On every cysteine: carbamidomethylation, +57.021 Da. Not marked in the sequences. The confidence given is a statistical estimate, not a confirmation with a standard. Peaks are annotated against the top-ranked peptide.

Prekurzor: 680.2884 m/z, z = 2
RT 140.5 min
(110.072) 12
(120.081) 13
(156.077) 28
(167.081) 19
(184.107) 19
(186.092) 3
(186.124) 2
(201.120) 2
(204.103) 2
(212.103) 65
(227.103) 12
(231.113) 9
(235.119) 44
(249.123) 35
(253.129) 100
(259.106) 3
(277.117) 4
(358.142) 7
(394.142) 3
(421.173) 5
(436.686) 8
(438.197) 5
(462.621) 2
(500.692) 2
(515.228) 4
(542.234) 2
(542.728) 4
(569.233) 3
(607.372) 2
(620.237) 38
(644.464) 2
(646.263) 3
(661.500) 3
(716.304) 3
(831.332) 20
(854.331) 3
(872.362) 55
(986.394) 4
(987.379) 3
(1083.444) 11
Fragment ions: 253.129: y2 | 212.103: int PN | 872.362: y7 | 235.119: y2-H2O | 620.237: int PEMFD | 249.123: a2 | 156.077: y1 | 184.107: int PN-CO | 120.081: imm(F) | 110.072: imm(H) | 227.103: int PE | 1083.444: y9 | 436.686: y7^2 | 358.142: int PEM | 438.197: int PNPE | 986.394: y8 | 515.228: y4 | 277.117: b2 | 646.263: y5 | 259.106: b2-H2O | 716.304: int PNPEMF | 394.142: int MFD | 542.234: y9^2
ID: EFPNPEMFDPH - 0.99
Modified residues: none | Chemical formula: C62H82N14O19S | Intensity explained: 85% | Protein: Cytochrome P450 2C9 (CYP2C9, P11712) | Residues: 400-410

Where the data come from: Material from Homo sapiens was analysed. Recorded for this sample: method: Q Exactive, LC-MS/MS. Method used for fragmentation: HCD.